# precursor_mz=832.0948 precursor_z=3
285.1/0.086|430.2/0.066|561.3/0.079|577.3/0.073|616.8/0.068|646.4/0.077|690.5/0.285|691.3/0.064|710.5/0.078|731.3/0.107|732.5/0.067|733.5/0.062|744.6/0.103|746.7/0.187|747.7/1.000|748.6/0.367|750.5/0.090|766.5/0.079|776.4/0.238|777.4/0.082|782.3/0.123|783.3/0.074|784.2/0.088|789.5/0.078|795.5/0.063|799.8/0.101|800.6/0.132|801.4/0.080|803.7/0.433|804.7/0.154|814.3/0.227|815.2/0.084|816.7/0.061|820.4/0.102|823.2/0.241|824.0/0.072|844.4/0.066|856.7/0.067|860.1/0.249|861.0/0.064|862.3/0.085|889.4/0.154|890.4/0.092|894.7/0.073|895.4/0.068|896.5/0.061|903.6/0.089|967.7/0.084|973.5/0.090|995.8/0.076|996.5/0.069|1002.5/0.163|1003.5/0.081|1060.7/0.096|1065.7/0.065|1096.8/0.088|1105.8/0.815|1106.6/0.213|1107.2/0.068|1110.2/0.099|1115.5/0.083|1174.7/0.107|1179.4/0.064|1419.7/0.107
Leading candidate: HFPEVVQHEEFILLSQGEVEK, probability 0.99
Modifications: none
Formula: C114H172N28O35
Theoretical neutral mass: 2493.2540 Da
Explained intensity: 42%
Cleavages seen: 12 of 20
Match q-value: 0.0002
Measured neutral mass: 2493.263 Da
Peak labels: 285.1 = b2; 561.3 = y5; 616.8 = b10(2+); 690.5 = b11(2+); 746.7 = b12(2+); 776.4 = y7; 777.4 = y7 iso1; 803.7 = b13(2+); 820.4 = b7-17 or y14-18(2+); 860.1 = b14(2+); 889.4 = y8; 890.4 = y8 iso1; 903.6 = b15(2+); 967.7 = b16(2+); 1002.5 = y9; 1003.5 = y9 iso1; 1060.7 = b18(2+); 1105.8 = y19(2+); 1110.2 = b19(2+); 1115.5 = y10; 1174.7 = b20(2+); 1179.4 = y20(2+)

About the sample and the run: Recorded for this sample: run type: standard; material: synthetic tryptic peptide pool. The spectra come from Orbitrap Fusion ETD, and fragmentation was by CID. Fragments were measured at unit resolution, so match them within 0.5 m/z. Source: synthetic peptides.